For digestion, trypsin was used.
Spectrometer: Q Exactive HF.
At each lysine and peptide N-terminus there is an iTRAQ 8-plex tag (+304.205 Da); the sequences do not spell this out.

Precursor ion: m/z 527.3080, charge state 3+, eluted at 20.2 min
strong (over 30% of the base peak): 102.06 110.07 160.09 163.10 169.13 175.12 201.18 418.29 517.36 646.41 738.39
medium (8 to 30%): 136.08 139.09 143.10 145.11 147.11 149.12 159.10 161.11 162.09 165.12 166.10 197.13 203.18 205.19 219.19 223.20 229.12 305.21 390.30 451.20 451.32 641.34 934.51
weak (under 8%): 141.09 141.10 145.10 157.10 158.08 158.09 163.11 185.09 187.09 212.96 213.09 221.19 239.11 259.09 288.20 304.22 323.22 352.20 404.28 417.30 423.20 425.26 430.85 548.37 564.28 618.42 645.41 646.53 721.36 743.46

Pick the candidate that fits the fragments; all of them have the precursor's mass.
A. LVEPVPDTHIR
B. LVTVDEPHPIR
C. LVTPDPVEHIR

Choose A, LVEPVPDTHIR.

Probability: 99%
Marked peaks: 102.06 [Imm-E], 110.07 [Imm-H], 158.09 [y1-17], 169.13 [int(PV-28)], 175.12 [y1], 185.09 [int(PD-28)], 197.13 [int(PV)], 213.09 [int(PD)], 229.12 [int(VE)], 239.11 [int(TH)], 288.20 [y2], 305.21 [cleaved tag], 352.20 [int(THI)], 390.30 [a1], 418.29 [b1], 425.26 [y3], 451.20 [int(PDTH)], 517.36 [b2], 564.28 [int(PDTHI)], 618.42 [a3], 641.34 [y5], 646.41 [b3], 721.36 [y6-17], 738.39 [y6], 743.46 [b4], 934.51 [y8]